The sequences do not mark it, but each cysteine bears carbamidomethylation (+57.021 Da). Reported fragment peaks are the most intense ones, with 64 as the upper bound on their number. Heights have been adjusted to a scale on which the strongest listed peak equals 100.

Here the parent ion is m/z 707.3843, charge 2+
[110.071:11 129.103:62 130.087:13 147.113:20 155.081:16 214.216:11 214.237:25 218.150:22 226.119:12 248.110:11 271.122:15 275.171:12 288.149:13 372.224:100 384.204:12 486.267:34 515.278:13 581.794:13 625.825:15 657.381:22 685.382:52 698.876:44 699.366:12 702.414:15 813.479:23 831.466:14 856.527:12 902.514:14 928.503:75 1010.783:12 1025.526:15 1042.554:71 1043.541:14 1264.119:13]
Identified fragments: 372.22: y4 | 928.50: b8 | 1042.55: b9 | 129.10: y1-18 | 685.38: b6 | 698.88: precursor-17^2 | 486.27: y5 | 813.48: b7 | 218.15: y2 | 147.11: y1 | 155.08: PG internal | 1025.53: b9-17 | 625.83: b12-17^2 | 271.12: b2-17 | 515.28: b4 | 130.09: y1-17 | 288.15: b2 | 226.12: PGA internal | 275.17: y3 | 384.20: b3-17
Match: MRLNGIKDNPGAK - 0.99
Share of listed intensity explained: 76%
Observed mass: 1412.754 Da

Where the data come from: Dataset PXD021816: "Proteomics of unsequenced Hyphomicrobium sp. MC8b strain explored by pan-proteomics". This sample is of Hyphomicrobium sp. MC8b origin. Differential label-free shotgun proteomics of the unsequenced dichloromethane-degrading bacterium Hyphomicrobium sp. MC8b grown with dichloromethane or methanol as sole carbon source (five biological replicates each in the study), searched against a pan-proteome database of 13 Hyphomicrobium genomes. The aim was to identify proteins needed for dichloromethane degradation, notably the DcmA dehalogenase. Conditions of this sample: strain: MC8b; material: cells; medium: mineral minimal medium; time: exponential phase; genome: PRJEB40967. The proteins had been digested by trypsin. Measured on Q Exactive HF.